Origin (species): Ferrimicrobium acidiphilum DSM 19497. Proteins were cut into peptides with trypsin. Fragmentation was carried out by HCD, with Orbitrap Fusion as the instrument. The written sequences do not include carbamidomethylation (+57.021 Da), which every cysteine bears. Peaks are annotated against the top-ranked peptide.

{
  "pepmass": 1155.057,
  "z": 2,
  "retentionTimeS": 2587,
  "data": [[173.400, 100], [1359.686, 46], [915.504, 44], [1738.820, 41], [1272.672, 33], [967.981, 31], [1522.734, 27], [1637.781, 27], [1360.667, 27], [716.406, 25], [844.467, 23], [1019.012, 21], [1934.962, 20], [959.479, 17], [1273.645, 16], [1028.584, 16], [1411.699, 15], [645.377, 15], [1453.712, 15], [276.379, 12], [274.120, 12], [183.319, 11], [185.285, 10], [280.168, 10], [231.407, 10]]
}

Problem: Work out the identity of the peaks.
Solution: 645.38 is y6, 716.41 is y7, 844.47 is y8, 915.50 is y9, 1028.58 is y10, 1272.67 is y12, 1359.69 is y13, 1522.73 is y14, 1637.78 is y15, 1738.82 is y16, 1934.96 is y18, 967.98 is y18^2+, 274.12 is b2, 959.48 is y18-NH3^2+

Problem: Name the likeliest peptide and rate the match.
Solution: SWTPVTDYSDEIAQAVQTAAR, 99%

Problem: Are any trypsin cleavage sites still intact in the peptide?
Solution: No.

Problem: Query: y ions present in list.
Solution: y6, y7, y8, y9, y10, y12, y13, y14, y15, y16 and y18.